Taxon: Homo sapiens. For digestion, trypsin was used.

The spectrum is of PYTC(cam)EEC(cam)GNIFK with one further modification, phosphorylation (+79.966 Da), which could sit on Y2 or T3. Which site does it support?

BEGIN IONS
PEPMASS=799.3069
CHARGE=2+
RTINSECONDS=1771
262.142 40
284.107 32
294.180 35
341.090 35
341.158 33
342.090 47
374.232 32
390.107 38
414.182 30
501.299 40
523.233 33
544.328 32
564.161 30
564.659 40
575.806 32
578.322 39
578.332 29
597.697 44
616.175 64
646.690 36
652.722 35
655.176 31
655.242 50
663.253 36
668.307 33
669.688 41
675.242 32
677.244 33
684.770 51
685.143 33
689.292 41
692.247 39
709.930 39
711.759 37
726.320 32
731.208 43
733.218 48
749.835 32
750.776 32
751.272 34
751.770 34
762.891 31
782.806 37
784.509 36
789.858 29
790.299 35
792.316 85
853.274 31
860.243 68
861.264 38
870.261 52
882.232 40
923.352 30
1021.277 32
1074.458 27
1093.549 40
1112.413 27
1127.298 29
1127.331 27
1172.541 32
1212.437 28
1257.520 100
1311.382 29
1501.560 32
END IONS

There is a fit between b2+ at 341.090 and y10+ at 1257.520 and Y2, and none between b2+ at 341.090 and y10+ at 1257.520 and T3. The modification resides on Y2; written in full, PY(ph)TC(cam)EEC(cam)GNIFK.

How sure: 0.99
Ions assigned:
1257.520  y10+
860.243  b6+
731.208  b5+
294.180  y2+
790.299  precursor-H2O++
341.090  b2+
751.770  y11++ 2nd isotope
751.272  y11++ isotope
750.776  y11++
578.332  y5+